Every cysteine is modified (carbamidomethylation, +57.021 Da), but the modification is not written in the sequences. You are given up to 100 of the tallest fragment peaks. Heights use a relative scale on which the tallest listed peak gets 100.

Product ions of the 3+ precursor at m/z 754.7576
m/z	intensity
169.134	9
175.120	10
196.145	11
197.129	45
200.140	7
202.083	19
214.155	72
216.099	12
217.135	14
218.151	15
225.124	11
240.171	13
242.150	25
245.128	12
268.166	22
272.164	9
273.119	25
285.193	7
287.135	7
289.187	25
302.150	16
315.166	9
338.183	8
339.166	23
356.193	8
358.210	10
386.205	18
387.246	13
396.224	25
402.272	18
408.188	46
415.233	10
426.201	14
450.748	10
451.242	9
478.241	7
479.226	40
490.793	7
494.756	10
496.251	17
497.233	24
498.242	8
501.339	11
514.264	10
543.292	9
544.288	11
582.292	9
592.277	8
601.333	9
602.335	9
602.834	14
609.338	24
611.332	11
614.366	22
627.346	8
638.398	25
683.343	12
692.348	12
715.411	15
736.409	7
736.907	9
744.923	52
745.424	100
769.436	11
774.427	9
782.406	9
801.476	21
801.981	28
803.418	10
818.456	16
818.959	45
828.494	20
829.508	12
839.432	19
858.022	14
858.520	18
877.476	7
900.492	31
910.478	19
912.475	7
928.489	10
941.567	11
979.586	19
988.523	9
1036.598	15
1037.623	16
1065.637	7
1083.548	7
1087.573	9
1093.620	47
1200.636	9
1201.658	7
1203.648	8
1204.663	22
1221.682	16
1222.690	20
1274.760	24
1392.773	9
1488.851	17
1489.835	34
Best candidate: QINSAIFPGIQGGPLMHVIAAK, probability 0.99
Formula: C103H168N28O27S | Calculated monoisotopic mass: 2261.2354 Da | Intensity explained: 47% | Backbone bonds with an ion: 16 of 21 | Precursor neutral mass: 2261.251 Da | Order taken from the database: Q1-I2, S4-A5, P8-G9, P14-L15, A21-K22
Fragment matches:
  214.16 a2
  744.92 y15^2
  1093.62 y11
  900.49 a9
  396.22 int PGIQ
  638.40 y6
  273.12 int NSA
  242.15 b2
  289.19 y3
  497.23 b5-NH3
  609.34 b6-H2O
  339.17 b3-NH3
  1204.66 y12-NH3
  268.17 int PGI
  1222.69 y12+i
  910.48 b9-H2O
  979.59 y9
  402.27 y4
  386.21 int INSA
  496.25 b5-H2O
  1488.85 y15
  302.15 int FPG
  1221.68 y12
  818.46 y16^2
  1036.60 y10
  218.15 y2
  602.83 y12-NH3^2
  426.20 b4-NH3
  501.34 y5
  769.44 y7
  225.12 b2-NH3
  358.21 int IFP
  415.23 int IFPG
  514.26 b5
  928.49 b9
  315.17 int INS
  736.91 y15-NH3^2+i
  272.16 y3-NH3
  356.19 b3
  627.35 b6
  338.18 b3-H2O
  736.41 y15-NH3^2
  200.14 y2-H2O

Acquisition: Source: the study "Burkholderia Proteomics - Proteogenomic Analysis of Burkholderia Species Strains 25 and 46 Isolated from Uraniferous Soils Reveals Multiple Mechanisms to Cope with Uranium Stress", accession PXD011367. Taxon: Burkholderia sp. H5.7(2011). Sample conditions: strain: SRS-46; genome: SAMN08567954; material: cells; treatment: untreated (no uranium); dose: 0 µM uranium; time: 1 day; medium: 4 M medium with 0.04% yeast extract. Proteolysis: trypsin. The peptides were measured on Q Exactive.